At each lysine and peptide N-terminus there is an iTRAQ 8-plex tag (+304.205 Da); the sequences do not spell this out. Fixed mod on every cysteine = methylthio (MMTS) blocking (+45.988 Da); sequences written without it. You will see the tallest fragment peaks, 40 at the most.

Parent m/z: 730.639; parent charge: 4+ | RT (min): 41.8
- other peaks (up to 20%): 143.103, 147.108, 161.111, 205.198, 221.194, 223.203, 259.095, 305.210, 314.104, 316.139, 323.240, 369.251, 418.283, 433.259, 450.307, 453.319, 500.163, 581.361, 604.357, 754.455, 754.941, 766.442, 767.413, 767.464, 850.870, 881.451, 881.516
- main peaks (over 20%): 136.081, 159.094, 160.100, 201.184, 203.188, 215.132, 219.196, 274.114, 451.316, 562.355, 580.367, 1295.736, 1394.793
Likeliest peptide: KQEETAVLEEDSADWEK
Confidence: 0.90
Also possible: nothing close
PTMs: only the fixed ones; Formula: C106[13C]21H203N30[15N]3O44; Calculated mass: 2918.5277 Da; Intensity explained: 45%; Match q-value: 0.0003; Organism: Homo sapiens; Precursor neutral mass: 2918.527 Da; Stretches of unproven order: K1-A6, E9-A13
Fragment ions:
* 159.094 = imm W
* 305.210 = whole tag
* 451.316 = y1+
* 562.355 = y2-H2O+
* 580.367 = y2+
* 754.455 = b8++
* 766.442 = y3+
* 881.451 = y4+
* 1295.736 = b6+
* 1394.793 = b7+

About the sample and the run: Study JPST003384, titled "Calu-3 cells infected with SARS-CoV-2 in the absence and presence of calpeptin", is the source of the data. This one is from Homo sapiens. Conditions of this sample: strain: Calu-3; material: cells. Digested with trypsin. Acquired on TripleTOF 5600.